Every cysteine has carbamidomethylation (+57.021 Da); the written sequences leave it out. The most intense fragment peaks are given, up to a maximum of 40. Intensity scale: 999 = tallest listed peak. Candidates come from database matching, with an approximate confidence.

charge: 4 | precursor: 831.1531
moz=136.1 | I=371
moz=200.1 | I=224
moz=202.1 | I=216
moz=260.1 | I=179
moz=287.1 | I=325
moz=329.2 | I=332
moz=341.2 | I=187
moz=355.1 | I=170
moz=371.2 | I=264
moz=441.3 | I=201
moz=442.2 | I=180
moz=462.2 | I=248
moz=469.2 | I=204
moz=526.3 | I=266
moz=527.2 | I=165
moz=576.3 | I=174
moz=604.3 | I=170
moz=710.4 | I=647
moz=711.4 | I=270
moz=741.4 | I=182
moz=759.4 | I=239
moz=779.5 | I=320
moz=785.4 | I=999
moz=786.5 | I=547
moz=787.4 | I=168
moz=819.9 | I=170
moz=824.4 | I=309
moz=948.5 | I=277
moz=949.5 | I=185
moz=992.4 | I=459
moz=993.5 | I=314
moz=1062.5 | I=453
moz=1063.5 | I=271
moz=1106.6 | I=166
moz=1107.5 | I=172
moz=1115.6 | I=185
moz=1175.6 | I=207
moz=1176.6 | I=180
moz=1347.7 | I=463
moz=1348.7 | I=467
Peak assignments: 136.1 [imm. Y] | 200.1 [b(2)] | 329.2 [b(3)] | 371.2 [y(3)] | 710.4 [y(6)] | 711.4 [y(6) M+1] | 741.4 [a(7)] | 824.4 [y(7)] | 992.4 [y(9)] | 993.5 [y(9) M+1] | 1106.6 [y(10)]
Sequence: AQEIVDLSSNGYYMLQQFQNPANPEIHSK (fairly confident)
Mass error: +1.8 ppm | Explained intensity: 31% | Backbone bonds with an ion: 7 of 28 | Source protein: Cysteine synthase (Tery_1235, Q116I9) | Species: Trichodesmium erythraeum | Observed mass: 3320.583 Da

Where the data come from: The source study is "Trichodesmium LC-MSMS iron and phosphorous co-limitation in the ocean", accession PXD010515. Sample origin: Trichodesmium erythraeum IMS101. Experimental condition: strain: IMS101. Proteolysis: trypsin. MS/MS acquired on Orbitrap Fusion. Fragments were measured at unit resolution, so match them within 0.5 m/z.